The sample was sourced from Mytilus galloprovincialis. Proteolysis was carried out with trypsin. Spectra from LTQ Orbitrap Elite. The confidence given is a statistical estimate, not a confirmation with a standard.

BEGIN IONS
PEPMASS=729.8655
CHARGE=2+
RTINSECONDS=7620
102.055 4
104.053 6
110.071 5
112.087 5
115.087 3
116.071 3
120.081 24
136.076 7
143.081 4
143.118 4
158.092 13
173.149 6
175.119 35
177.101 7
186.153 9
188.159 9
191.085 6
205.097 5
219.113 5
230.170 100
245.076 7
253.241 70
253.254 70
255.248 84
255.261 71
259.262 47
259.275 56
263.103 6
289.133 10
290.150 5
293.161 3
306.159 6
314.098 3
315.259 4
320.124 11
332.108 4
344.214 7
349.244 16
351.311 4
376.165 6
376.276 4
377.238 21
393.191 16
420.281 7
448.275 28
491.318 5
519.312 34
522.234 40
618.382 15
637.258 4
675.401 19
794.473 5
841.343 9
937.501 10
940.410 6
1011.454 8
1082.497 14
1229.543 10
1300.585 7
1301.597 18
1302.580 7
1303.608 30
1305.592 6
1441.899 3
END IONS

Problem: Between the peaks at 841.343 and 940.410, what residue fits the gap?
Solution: The step is 99.067; valine (V) has residue mass 99.068 and matches it.

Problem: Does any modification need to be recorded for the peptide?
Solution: Yes, it carries a TMT 6/10/11-plex tag on the N-terminus.

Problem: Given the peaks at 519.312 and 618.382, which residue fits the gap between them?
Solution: Subtraction gives 99.070, which matches the residue mass of valine (V) (99.068).

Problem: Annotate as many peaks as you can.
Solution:
| m/z | ion |
|---|---|
| 102.06 | Imm-E |
| 104.05 | Imm-M |
| 112.09 | Imm-R-NH3 |
| 120.08 | Imm-F |
| 158.09 | y1-NH3 |
| 175.12 | y1 |
| 230.17 | tag ion |
| 289.13 | y2-NH3 |
| 306.16 | y2 |
| 314.10 | int. DES-H2O |
| 320.12 | int. GFD |
| 332.11 | int. DES |
| 349.24 | a1 |
| 376.17 | y3-NH3 |
| 377.24 | b1 |
| 393.19 | y3 |
| 420.28 | a2 |
| 448.28 | b2 |
| 491.32 | a3 |
| 519.31 | b3 |
| 522.23 | y4 |
| 618.38 | b4 |
| 637.26 | y5 |
| 675.40 | b5 |
| 841.34 | y7 |
| 937.50 | b7 |
| 940.41 | y8 |
| 1011.45 | y9 |
| 1082.50 | y10 |

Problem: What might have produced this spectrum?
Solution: [TMT6plex]-FAAVGFDESMR (0.99)

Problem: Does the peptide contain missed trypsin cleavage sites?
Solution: No site was missed.

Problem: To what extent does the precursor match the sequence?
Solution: The m/z calculates to 729.8661, so the error is -0.8 ppm.

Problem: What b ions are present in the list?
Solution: b1, b2, b3, b4, b5 and b7.